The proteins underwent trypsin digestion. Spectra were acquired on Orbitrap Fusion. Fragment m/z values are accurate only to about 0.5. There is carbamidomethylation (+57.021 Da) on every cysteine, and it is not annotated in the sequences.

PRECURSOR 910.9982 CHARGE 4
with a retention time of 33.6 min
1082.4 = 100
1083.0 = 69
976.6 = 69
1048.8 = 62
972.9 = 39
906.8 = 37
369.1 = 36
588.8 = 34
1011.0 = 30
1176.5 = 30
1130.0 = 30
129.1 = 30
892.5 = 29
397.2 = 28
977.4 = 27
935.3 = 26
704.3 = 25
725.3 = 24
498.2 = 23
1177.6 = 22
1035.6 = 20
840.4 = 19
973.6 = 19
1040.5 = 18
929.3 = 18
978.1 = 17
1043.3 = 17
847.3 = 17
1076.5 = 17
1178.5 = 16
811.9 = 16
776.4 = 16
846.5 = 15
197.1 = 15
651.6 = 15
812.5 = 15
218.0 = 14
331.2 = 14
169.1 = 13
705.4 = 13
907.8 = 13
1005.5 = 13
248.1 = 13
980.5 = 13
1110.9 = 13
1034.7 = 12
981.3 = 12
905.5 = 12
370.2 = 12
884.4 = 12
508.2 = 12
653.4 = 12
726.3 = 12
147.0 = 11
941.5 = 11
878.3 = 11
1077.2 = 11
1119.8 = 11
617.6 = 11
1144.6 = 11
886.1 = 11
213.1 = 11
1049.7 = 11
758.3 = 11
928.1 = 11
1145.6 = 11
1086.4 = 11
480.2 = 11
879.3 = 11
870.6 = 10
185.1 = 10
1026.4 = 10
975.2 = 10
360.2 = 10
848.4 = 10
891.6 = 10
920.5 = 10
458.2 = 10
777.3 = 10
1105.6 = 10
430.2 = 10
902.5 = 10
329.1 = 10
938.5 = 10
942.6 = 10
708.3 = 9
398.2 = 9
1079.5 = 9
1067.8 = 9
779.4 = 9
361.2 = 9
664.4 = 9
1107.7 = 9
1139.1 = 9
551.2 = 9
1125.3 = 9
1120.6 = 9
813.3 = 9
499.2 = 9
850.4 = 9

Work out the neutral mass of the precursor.
Applying (m/z − 1.00728) × 4 yields 3639.964 Da.

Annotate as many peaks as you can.
147.0  y1
248.1  y2
508.2  y4
704.3  y6
980.5  y8
1079.5  y9
1176.5  y10
588.8  y10 2+
928.1  y16 2+
976.6  y17 2+
1040.5  y18 2+
972.9  y25 3+
1048.8  y27 3+
1082.4  y28 3+
397.2  b4
498.2  b5
725.3  b7
480.2  b5-H2O
1086.4  b10-H2O
369.1  a4
906.8  prec-H2O 4+
398.2  b4 13C
499.2  b5 13C
705.4  y6 13C
726.3  b7 13C
1177.6  y10 13C

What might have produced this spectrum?
1) (pyro)-QTAITNLIEHPTQMKPPNEPLKPVYLPVFLTK	99%

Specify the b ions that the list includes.
b4, b5 and b7.